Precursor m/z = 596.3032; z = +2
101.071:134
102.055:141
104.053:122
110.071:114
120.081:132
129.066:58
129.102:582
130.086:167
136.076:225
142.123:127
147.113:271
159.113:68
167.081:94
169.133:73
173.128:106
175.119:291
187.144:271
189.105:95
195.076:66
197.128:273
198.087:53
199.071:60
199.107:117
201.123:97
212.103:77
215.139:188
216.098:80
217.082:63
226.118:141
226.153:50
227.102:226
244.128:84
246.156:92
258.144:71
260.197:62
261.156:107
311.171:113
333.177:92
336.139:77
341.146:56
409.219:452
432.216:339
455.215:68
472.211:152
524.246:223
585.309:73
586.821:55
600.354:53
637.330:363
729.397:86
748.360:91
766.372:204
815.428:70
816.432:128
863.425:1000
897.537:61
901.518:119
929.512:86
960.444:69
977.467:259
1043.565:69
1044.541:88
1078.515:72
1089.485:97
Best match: LTNPEIDYAR
Confidence: high, 99%
Elemental formula: C52H82N14O18
Calculated monoisotopic mass: 1190.5932 Da
Mass error: -1.1 ppm
Bonds covered: 9 of 9
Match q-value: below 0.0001
Protein match: LD23562p (EG:8D8.4, Q8MR29)
Annotation:
| m/z | ion |
|---|---|
| 102.055 | E immonium |
| 136.076 | Y immonium |
| 175.119 | y1 |
| 187.144 | a2 |
| 197.128 | b2-H2O |
| 198.087 | TN-H2O internal |
| 199.107 | PE-CO internal |
| 212.103 | NP internal |
| 215.139 | b2 |
| 216.098 | TN internal |
| 227.102 | PE internal |
| 246.156 | y2 |
| 311.171 | b3-H2O |
| 341.146 | NPE internal |
| 409.219 | y3 |
| 432.216 | y7++ |
| 455.215 | PEID internal |
| 524.246 | y4 |
| 637.330 | y5 |
| 748.360 | y6-H2O |
| 766.372 | y6 |
| 863.425 | y7 |
| 960.444 | y8-NH3 |
| 977.467 | y8 |
| 1078.515 | y9 |

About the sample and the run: The sample material stems from Drosophila melanogaster. Proteins were subjected to digestion with trypsin. The fragmentation method was HCD, and the measurements were made on Q Exactive.